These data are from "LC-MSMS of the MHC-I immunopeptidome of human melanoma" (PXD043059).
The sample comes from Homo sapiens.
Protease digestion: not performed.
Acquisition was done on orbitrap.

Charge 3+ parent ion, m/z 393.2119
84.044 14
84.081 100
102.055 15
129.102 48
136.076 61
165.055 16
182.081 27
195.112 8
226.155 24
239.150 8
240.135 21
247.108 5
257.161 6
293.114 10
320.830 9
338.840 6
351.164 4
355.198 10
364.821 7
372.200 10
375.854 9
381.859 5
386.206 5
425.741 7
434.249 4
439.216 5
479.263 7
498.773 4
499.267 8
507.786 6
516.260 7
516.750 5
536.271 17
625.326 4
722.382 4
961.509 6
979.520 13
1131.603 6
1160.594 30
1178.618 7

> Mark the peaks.
182.081 [y1 +Y]; 439.216 [y3 +KE]; 536.271 [y4 +P]; 257.161 [b2 +KQ]; 434.249 [b7^2]; 498.773 [b8^2 +E]; 293.114 [y2-18]; 516.260 [y8-18^2]; 516.750 [y8-17^2]; 239.150 [b2-18]; 240.135 [b2-17]; 625.326 [b5-17]; 722.382 [b6-17]; 425.741 [b7-17^2]; 979.520 [b8-17]; 355.198 [internal PKE]; 386.206 [internal QKE]; 84.044 [Imm-E-18]; 84.081 [Imm-K-17]; 102.055 [Imm-E]; 136.076 [Imm-Y]

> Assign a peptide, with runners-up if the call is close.
KQKEQPKEY, 99%

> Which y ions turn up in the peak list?
y1, y3 and y4.

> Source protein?
Cysteine protease ATG4A (ATG4A, Q8WYN0), residues 103 to 111.